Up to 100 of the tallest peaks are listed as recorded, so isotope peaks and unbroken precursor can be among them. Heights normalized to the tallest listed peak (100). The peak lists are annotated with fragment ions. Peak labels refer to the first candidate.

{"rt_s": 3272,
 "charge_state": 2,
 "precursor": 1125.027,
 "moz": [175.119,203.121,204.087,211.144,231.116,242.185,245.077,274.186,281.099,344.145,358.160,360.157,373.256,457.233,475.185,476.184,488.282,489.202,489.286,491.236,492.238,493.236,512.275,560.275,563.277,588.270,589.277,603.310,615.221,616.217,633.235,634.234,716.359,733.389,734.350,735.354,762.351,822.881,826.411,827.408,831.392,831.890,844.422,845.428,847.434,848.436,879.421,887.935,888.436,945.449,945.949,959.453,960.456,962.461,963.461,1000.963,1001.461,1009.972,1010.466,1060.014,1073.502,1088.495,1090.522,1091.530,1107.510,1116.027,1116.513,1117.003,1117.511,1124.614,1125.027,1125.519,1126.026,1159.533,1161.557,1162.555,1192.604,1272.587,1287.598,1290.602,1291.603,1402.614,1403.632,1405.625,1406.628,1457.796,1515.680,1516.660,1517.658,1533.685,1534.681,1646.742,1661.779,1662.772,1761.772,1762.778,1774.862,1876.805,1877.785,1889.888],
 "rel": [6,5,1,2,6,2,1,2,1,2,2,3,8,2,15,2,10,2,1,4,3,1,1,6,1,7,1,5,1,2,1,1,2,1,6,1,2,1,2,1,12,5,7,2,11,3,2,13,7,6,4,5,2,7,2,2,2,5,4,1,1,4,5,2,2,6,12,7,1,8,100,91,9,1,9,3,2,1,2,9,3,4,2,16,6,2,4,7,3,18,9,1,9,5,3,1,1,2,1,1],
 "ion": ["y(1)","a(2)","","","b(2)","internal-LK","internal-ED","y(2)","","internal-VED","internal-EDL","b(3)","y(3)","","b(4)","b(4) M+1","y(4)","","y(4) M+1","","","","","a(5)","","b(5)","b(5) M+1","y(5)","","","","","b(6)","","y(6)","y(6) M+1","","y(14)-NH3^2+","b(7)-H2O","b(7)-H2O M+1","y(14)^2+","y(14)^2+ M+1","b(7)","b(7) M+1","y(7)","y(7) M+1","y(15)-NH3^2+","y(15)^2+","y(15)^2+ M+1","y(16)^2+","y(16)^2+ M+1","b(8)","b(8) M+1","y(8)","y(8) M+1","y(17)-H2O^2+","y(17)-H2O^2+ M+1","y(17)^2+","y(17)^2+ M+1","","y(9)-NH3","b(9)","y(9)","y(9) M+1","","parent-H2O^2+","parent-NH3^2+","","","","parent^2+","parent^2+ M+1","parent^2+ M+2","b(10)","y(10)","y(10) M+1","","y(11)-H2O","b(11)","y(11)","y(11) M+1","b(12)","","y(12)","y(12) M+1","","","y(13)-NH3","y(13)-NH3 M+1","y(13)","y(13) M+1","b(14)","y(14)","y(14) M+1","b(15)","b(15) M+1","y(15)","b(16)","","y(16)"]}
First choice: MVEDLKQDEAQDLMDDVVR [almost certain]
Elemental formula: C92H153N25O36S2 | Intensity explained: 91% | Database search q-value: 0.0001 | Protein: Uncharacterized protein (PSYICH_LOCUS1702, A0A9P0CBI3) | Residues: 151-169 | Protein's organism: Psylliodes chrysocephalus | Measured neutral mass: 2248.039 Da | Residues the ladder does not order: M1-V2

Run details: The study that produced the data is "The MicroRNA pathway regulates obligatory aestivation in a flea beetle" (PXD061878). The biological material was derived from Psylliodes chrysocephalus. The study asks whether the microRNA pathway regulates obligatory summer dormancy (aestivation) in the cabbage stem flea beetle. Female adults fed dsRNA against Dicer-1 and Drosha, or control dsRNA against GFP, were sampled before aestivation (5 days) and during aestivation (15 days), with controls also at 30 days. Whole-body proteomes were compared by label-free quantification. Experimental condition: material: whole body, adult females (pool of 4). Protein digestion was performed with trypsin. Instrument and fragmentation method: Q Exactive, HCD.